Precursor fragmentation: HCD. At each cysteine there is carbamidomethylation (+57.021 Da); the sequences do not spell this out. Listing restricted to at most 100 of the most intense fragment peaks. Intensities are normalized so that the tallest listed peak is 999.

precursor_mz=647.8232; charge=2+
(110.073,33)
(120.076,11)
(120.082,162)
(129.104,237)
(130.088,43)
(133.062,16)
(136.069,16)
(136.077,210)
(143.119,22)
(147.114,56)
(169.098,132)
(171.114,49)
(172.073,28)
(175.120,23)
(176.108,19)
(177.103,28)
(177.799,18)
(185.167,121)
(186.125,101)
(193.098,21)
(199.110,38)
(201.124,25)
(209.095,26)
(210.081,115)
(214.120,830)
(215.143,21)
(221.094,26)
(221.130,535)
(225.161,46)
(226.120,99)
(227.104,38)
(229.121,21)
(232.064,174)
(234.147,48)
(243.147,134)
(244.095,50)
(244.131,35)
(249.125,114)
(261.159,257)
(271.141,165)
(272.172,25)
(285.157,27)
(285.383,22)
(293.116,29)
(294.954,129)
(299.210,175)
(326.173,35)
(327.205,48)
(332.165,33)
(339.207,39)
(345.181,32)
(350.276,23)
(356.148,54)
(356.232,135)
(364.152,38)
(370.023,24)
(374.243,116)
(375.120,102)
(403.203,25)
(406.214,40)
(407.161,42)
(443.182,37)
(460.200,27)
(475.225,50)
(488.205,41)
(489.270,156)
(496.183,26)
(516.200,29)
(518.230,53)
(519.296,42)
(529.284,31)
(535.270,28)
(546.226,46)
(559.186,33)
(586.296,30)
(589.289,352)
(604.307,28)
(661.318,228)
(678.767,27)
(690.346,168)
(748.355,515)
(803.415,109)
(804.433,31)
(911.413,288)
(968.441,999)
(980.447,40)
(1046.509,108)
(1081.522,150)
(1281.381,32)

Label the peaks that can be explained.
| m/z | ion |
|---|---|
| 129.104 | y1-H2O |
| 130.088 | y1-NH3 |
| 136.077 | Imm-Y |
| 143.119 | int(IG-CO) |
| 147.114 | y1 |
| 171.114 | int(IG) |
| 186.125 | a3 |
| 193.098 | int(GY-CO) |
| 201.124 | int(DI-CO) |
| 214.120 | b3 |
| 221.094 | int(GY) |
| 229.121 | int(DI) |
| 243.147 | y2-H2O |
| 244.131 | y2-NH3 |
| 261.159 | y2 |
| 299.210 | a4 |
| 327.205 | b4 |
| 356.232 | y3-H2O |
| 374.243 | y3 |
| 375.120 | int(SGDD) |
| 489.270 | y4 |
| 529.284 | b6-H2O |
| 586.296 | y5-H2O |
| 604.307 | y5 |
| 661.318 | y6 |
| 748.355 | y7 |
| 911.413 | y8 |
| 968.441 | y9 |
| 1081.522 | y10 |

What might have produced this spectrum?
GGVIGYSGDDINK (0.99)

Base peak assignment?
At m/z 968.441 the ion is y9, which denotes the last 9 residues (GYSGDDINK), charge 1+.

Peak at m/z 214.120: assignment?
For m/z 214.120, the assignment is b3: the first 3 residues (GGV), charge 1+.

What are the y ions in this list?
y1, y2, y3, y4, y5, y6, y7, y8, y9 and y10.

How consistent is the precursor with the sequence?
Calc. m/z 647.8173, error +9.1 ppm.